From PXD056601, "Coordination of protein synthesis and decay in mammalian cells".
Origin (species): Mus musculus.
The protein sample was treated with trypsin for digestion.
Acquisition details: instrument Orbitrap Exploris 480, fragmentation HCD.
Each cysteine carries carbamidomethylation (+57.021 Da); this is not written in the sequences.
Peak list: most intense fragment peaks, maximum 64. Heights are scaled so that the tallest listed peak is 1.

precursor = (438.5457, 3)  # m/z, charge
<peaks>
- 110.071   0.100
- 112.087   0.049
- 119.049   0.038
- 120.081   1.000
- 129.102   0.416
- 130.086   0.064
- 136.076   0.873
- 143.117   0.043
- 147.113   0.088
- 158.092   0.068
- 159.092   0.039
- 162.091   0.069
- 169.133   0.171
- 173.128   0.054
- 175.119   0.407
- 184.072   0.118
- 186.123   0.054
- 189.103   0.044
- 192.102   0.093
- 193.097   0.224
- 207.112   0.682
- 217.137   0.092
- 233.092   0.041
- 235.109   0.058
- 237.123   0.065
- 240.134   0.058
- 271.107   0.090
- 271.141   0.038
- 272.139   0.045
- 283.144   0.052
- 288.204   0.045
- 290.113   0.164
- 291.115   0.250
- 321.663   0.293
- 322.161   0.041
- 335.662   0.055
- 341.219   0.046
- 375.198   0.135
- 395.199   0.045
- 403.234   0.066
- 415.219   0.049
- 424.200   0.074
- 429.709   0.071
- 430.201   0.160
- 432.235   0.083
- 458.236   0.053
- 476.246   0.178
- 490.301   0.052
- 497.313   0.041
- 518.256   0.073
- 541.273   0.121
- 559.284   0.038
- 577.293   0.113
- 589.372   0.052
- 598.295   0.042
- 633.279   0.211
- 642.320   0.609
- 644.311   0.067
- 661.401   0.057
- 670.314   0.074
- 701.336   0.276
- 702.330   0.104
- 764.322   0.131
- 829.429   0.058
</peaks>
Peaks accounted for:
| m/z | ion |
|---|---|
| 112.09 | imm(R-NH3) |
| 136.08 | imm(Y) |
| 158.09 | y(1)-NH3 |
| 159.09 | imm(W) |
| 175.12 | y(1) |
| 237.12 | a(2) |
| 335.66 | b(6)++ |
| 415.22 | y(7)++ |
| 432.24 | y(3) |
| 642.32 | a(6) |
| 644.31 | y(5) |
| 670.31 | b(6) |
| 701.34 | y(6) |
| 829.43 | y(7) |
Interpretation: YTGYKGPDAWR, probability 99%
Molecular formula: C61H84N16O17; Monoisotopic mass: 1312.6200 Da; Backbone bonds with an ion: 5 of 10; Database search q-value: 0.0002; Protein's organism: Mus musculus; Neutral mass: 1312.615 Da; Residues the ladder does not order: Y1-Y4, P7-D8, A9-W10